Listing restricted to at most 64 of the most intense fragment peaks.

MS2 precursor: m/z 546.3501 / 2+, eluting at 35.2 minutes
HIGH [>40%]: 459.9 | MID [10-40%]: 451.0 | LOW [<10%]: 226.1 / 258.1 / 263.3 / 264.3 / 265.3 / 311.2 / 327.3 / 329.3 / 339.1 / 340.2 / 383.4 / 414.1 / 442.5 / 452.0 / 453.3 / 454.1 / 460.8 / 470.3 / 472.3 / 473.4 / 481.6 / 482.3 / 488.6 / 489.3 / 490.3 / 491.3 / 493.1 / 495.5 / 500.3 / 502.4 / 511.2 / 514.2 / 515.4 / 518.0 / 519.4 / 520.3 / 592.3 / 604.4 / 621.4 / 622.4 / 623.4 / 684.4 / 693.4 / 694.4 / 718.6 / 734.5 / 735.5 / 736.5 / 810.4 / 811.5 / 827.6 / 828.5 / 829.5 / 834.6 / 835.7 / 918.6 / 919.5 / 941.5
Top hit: EGAVLK[Label:2H(4)]PELK[Label:2H(4)]
Certainty: near certain, 99%
Next best: none
Mods: a SILAC label on K6 and a SILAC label on K10; Formula: C49H78[2H]8N12O15; Theoretical neutral mass: 1090.6838 Da; Precursor error: +1.7 ppm; Intensity explained: 21%; Bonds covered: 5 of 9; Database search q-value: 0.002; Order taken from the database: E1-A3, P7-E8, L9-K10
Peaks accounted for: 490.3: y4 | 735.5: y6 | 622.4: y5 | 264.3: y2 | 828.5: b8 | 339.1: b4-18 | 810.4: b8-18 | 623.4: y5 13C | 829.5: b8 13C | 834.6: y7 | 472.3: y4-18 | 491.3: y4 13C | 835.7: y7 13C

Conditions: Sample: Homo sapiens. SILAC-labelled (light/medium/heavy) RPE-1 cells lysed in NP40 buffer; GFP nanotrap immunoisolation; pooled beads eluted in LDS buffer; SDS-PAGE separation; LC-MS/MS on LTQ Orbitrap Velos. Experimental condition: strain: RPE-1; material: cell lysate; extract: GFP nanotrap immunoprecipitation; silac channels: GFP (light), GFP-SNX3 (medium), GFP-SNX12 (heavy). Digestion: trypsin. The measurements used LTQ Orbitrap Velos as the mass spectrometer and CID for fragmentation. Fragment m/z values are accurate only to about 0.5.